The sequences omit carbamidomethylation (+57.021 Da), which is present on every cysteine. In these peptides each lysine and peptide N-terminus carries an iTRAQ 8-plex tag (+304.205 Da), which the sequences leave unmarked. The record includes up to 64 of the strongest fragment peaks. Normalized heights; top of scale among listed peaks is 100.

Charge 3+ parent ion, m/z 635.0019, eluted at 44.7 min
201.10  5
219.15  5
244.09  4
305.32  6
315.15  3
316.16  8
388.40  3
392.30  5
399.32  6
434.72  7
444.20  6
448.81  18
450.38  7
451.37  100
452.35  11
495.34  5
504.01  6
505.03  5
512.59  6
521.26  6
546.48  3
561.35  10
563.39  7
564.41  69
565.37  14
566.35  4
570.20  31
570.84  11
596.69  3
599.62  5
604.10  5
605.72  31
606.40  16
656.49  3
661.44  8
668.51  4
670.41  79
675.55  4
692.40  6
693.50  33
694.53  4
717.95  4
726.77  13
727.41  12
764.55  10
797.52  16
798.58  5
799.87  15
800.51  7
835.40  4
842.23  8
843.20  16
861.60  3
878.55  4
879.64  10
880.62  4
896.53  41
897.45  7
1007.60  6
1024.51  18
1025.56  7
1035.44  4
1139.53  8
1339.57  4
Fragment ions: 451.37 is y1+ +K, 564.41 is y2+ +L, 693.50 is y3+ +E, 764.55 is y4+ +A, 879.64 is y5+ +D, 1007.60 is y6+ +Q, 392.30 is b1+ +S, 521.26 is b2+ +E, 668.51 is b3+ +M[Oxidation], 797.52 is b4+ +E, 896.53 is b5+ +V, 448.81 is b5++, 1024.51 is b6+ +Q, 1139.53 is b7+ +D, 570.20 is b7++, 605.72 is b8++ +A, 1339.57 is b9+ +E, 670.41 is b9++, 726.77 is b10++ +L, 546.48 is y2-H2O+, 675.55 is y3-H2O+, 495.34 is y6-H2O++, 878.55 is b5-H2O+, 561.35 is b7-H2O++, 661.44 is b9-H2O++, 717.95 is b10-H2O++, 452.35 is y1+ isotope, 565.37 is y2+ isotope, 694.53 is y3+ isotope, 798.58 is b4+ isotope, 880.62 is y5+ isotope, 897.45 is b5+ isotope, 1025.56 is b6+ isotope
Peptide call: SEM[Oxidation]EVQDAELK (99%)
Modified residues: oxidation on M3; Molecular formula: C66[13C]14H135N19[15N]2O29S; Error: -1.4 ppm; Bond coverage: 10 of 10

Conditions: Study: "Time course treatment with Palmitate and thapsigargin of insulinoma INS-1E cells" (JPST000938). The sample originates from Rattus rattus. Sample details: material: INS-1E insulinoma cells; strain: INS-1E. Digestion enzyme: trypsin. Setup: LTQ Orbitrap Velos, CID. MS2 resolution: low (0.5 m/z tolerance).